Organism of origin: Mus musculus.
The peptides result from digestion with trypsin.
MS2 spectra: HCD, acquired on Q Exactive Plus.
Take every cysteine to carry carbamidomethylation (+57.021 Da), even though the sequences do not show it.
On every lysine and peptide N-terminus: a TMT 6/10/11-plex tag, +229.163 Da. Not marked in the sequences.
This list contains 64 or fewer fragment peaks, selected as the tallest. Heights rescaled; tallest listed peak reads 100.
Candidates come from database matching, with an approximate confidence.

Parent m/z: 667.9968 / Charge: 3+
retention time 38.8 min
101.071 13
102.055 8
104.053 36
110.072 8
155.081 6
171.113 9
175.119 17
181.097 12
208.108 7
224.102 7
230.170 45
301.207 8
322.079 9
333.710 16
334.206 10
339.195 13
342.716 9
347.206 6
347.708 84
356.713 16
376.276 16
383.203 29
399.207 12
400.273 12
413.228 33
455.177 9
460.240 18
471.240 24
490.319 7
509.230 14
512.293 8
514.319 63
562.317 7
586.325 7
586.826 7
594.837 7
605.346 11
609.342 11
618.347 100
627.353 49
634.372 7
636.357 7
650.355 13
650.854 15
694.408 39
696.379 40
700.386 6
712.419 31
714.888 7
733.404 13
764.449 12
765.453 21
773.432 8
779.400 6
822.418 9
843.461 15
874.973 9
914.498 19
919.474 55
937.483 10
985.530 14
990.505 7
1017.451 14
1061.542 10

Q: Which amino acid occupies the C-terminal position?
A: The residue is arginine (R).

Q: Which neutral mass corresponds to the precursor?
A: (m/z − 1.00728) × 3 = 2000.969 Da.

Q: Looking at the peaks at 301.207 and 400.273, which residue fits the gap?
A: With a residue mass of 99.068, valine (V) matches the gap of 99.066.

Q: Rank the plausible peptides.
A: AVNPTMAAPGS(+79.97)PSLSHR
How sure: high

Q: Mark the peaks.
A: 104.05 = M immonium; 110.07 = H immonium; 155.08 = int(PG); 175.12 = y1; 230.17 = whole tag; 301.21 = b1; 322.08 = int(PGS(+79.97)); 383.20 = y7-H3PO4++; 399.21 = y3; 400.27 = b2; 460.24 = y9-H3PO4++; 509.23 = y9++; 512.29 = y4; 514.32 = b3; 694.41 = b5-H2O; 696.38 = y6; 712.42 = b5; 822.42 = y8-H3PO4; 843.46 = b6; 914.50 = b7; 919.47 = y9-H3PO4; 985.53 = b8; 990.51 = y10-H3PO4; 1017.45 = y9; 1061.54 = y11-H3PO4

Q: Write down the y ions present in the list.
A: y1, y3, y4, y6 and y9.